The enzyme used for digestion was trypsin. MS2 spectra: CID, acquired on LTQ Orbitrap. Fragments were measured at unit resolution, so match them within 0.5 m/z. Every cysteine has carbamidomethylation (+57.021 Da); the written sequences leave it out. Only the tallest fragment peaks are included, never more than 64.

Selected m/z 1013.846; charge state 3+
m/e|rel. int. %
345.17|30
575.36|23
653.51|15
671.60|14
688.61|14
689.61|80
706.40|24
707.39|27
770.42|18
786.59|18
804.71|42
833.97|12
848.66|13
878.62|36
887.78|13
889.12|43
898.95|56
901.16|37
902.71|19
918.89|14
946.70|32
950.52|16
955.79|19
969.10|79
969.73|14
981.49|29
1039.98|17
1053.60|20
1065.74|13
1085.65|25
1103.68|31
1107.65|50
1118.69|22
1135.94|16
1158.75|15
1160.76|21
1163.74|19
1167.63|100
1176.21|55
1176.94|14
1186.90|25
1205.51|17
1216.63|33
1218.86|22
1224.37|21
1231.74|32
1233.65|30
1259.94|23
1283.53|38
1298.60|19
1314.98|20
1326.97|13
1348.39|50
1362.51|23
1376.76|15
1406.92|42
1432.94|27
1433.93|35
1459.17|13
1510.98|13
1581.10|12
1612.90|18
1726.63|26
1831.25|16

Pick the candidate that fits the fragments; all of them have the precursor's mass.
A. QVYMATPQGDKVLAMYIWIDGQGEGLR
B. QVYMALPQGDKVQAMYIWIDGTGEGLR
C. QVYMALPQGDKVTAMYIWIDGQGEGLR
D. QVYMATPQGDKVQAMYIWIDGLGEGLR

Choice B, QVYMALPQGDKVQAMYIWIDGTGEGLR. The matched b and y ions number 11 for A, 20 for B, 17 for C and 8 for D.

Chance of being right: 99%
Interpreted peaks:
1167.63  y21++
689.61  y7
969.10  y17++ or b17++
1176.21  b20++
1348.39  b24++
1406.92  y25++
804.71  y8
1283.53  b23++
1216.63  y11
1231.74  b11
1103.68  y10 or b10
345.17  y3 or y7++
1085.65  b10-H2O or y10-H2O
706.40  b6
1259.94  y23++
575.36  b5-H2O
1118.69  b19++
1224.37  y22++
786.59  b7-NH3 or y8-H2O
1158.75  y21-H2O++
1376.76  b25++
688.61  b6-H2O
671.60  y7-H2O
1510.98  y13